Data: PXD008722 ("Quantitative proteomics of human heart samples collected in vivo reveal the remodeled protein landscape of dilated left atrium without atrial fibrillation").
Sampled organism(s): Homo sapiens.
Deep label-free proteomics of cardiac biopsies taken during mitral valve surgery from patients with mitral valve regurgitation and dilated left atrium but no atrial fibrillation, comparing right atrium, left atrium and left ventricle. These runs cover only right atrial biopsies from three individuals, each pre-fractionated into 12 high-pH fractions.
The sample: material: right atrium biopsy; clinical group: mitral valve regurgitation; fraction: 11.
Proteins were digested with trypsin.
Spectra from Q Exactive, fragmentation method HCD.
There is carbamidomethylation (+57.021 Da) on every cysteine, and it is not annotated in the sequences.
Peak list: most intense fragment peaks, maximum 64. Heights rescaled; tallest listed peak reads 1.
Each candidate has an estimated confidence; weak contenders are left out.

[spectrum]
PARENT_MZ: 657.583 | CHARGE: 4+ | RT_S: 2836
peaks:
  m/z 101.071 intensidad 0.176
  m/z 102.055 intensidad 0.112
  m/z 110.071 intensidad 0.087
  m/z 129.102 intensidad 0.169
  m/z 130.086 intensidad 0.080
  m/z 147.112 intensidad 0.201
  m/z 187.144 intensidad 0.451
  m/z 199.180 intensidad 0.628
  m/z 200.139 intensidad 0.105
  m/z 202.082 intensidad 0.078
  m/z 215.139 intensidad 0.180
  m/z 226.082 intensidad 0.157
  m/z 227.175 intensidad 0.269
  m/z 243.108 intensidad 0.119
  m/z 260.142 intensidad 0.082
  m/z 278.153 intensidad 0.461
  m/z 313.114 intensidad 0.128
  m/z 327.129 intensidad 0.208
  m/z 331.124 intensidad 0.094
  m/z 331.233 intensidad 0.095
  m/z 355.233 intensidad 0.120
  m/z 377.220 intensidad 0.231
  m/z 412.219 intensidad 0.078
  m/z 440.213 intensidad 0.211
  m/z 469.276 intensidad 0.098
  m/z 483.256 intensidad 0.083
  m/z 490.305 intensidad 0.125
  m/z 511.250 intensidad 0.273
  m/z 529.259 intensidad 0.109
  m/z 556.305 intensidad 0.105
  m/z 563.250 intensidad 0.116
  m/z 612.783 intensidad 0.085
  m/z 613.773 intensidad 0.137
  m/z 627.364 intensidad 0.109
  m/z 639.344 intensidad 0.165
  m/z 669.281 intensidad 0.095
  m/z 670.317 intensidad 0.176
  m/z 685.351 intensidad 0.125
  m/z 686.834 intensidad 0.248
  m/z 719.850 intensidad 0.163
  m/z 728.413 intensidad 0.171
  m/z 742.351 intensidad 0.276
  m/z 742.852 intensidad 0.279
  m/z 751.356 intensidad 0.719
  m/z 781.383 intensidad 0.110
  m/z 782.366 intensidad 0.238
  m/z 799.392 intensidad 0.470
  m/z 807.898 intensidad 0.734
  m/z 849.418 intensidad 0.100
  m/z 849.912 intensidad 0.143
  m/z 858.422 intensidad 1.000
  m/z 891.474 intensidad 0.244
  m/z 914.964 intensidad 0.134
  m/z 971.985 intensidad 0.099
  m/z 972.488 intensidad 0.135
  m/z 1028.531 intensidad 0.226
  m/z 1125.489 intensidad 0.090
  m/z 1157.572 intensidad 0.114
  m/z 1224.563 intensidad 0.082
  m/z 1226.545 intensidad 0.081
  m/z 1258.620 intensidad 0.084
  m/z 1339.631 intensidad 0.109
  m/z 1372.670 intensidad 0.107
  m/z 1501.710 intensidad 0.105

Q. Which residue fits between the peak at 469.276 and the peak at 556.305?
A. Taking the difference yields 87.029, in agreement with serine (S), residue mass 87.032.

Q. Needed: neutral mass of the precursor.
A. 2626.303 Da. Working: subtract the proton mass 1.00728 from the m/z, then multiply by 4.

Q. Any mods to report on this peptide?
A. No.

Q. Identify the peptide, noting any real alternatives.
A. LLQNSENITIENTEHYTHLVMK
Estimated confidence: very high, 99%

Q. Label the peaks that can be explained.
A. {"Imm-Q": 101.071, "Imm-E": 102.055, "Imm-H": 110.071, "y_1-18": 129.102, "y_1-17": 130.086, "y_1": 147.112, "IT-28 internal": 187.144, "a_2": 199.180, "NS internal": 202.082, "IT internal": 215.139, "b_2": 227.175, "QN internal": 243.108, "y_2-18": 260.142, "y_2": 278.153, "NSE-18 internal": 313.114, "NSE internal": 331.124, "b_3": 355.233, "y_3": 377.220, "b_4": 469.276, "y_4": 490.305, "b_5": 556.305, "y_5": 627.364, "b_6": 685.351, "y_11(2+)": 686.834, "y_6": 728.413, "y_12-18(2+)": 742.351, "y_12-18(2+) M+1": 742.852, "y_12(2+)": 751.356, "b_7-18": 781.383, "b_7-17": 782.366, "b_7": 799.392, "y_13(2+)": 807.898, "y_14-18(2+)": 849.418, "y_14-17(2+)": 849.912, "y_14(2+)": 858.422, "y_7": 891.474, "y_15(2+)": 914.964, "y_16(2+)": 971.985, "y_16(2+) M+1": 972.488, "y_8": 1028.531, "y_9": 1157.572, "y_10": 1258.620, "y_11": 1372.670, "y_12": 1501.710}

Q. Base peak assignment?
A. The ion y_14(2+) gives the peak at m/z 858.422; it corresponds to the last 14 residues (TIENTEHYTHLVMK), charge 2+.